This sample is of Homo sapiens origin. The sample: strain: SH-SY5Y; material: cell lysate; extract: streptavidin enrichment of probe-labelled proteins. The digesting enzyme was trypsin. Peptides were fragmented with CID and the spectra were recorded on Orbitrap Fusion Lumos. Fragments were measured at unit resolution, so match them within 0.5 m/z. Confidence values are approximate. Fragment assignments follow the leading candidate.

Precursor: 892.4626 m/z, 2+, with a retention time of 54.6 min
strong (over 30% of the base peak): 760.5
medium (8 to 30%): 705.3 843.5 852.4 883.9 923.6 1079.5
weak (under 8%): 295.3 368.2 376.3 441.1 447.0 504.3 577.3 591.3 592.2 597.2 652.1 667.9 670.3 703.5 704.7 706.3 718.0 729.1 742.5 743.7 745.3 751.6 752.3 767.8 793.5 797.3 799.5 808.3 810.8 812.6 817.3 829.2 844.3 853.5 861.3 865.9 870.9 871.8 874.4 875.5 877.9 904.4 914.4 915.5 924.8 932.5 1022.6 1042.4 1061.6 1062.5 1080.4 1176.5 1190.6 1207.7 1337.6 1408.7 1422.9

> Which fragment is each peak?
  376.3 y1
  504.3 y3
  591.3 y4
  592.2 y4 isotope
  705.3 b6 or y5
  745.3 b7-NH3
  751.6 y13-H2O++
  760.5 y13++
  843.5 b8-H2O
  852.4 y6
  853.5 y6 isotope
  861.3 b8
  914.4 b9-H2O
  923.6 y7
  932.5 b9
  1022.6 y8
  1079.5 y9
  1080.4 y9 isotope
  1190.6 y10-NH3
  1207.7 y10
  1337.6 b13
  1408.7 b14

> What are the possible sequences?
#1 YTPSQQGVAFNSGAK[TMT6plex] [99%]

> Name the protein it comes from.
SNW domain-containing protein 1 (SNW1, Q13573), residues 179 to 193.

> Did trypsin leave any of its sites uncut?
No site was missed.

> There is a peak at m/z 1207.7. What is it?
What appears at m/z 1207.7 is y10, namely the last 10 residues (QGVAFNSGAK), charge 1+.